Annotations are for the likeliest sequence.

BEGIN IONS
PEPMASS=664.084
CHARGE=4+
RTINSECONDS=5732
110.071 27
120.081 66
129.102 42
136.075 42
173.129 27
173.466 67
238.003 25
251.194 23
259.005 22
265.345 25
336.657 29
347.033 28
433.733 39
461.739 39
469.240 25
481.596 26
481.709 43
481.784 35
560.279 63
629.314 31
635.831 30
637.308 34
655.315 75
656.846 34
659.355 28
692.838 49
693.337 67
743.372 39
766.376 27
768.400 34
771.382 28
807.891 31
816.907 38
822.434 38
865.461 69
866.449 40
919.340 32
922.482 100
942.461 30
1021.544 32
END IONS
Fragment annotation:
mz,ion
655.315,y7
768.400,y8
865.461,y9
922.482,y10
461.739,y10++
1021.544,y11
336.657,b5++
771.382,b6
692.838,b12++
766.376,b13++
816.907,b14++
629.314,b17+++
129.102,y1-H2O
637.308,y7-H2O
807.891,b14-H2O++
110.071,immonium H
120.081,immonium F
136.075,immonium Y
693.337,b12++ isotope
Ranking:
1. YK[Carboxymethyl]GQHVPGSPFQFTVGPLGEGGAHK (0.35)
2. something unlisted (0.65)

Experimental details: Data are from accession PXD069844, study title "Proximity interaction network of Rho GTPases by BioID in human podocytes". The sample analysed here came from Homo sapiens. Doxycycline-induced BirA-Rho GTPase, 50 uM biotin 16 h, RIPA lysis, streptavidin pulldown, gel stacking band, trypsin digestion, nanoLC 3 h gradient, Orbitrap Fusion HCD, Mascot search. Digest: trypsin. Data acquired on Orbitrap Fusion.